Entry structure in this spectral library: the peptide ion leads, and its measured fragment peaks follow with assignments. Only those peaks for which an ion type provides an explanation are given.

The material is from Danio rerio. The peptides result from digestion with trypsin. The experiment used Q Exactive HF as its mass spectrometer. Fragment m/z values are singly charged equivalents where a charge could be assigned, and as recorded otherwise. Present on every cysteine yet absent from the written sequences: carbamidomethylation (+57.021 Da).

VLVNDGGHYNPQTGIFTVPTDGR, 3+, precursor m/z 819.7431
173.129; 8 <int(TV-CO)>
175.119; 13 <y1>
183.113; 5 <int(TV-H2O)>
185.165; 44 <a2>
197.128; 6 <int(VP)>
201.124; 9 <int(TV)>
212.102; 5 <int(NP)>
213.160; 44 <b2>
226.119; 13 <int(PQ)>
232.141; 36 <y2>
309.154; 8 <int(PQT-H2O)>
312.225; 6 <b3>
327.166; 9 <int(PQT)>
384.188; 4 <int(PQTG)>
528.243; 5 <y5-NH3>
545.269; 100 <y5>
644.333; 24 <y6>
694.864; 7 <y13++>
745.386; 50 <y7>
892.452; 99 <y8>
1062.564; 30 <y10>
1069.506; 52 <b10>
1163.605; 34 <y11>
1179.562; 9 <y22++>
1388.708; 14 <y13>
1452.673; 13 <b14>
Posterior probability: 0.99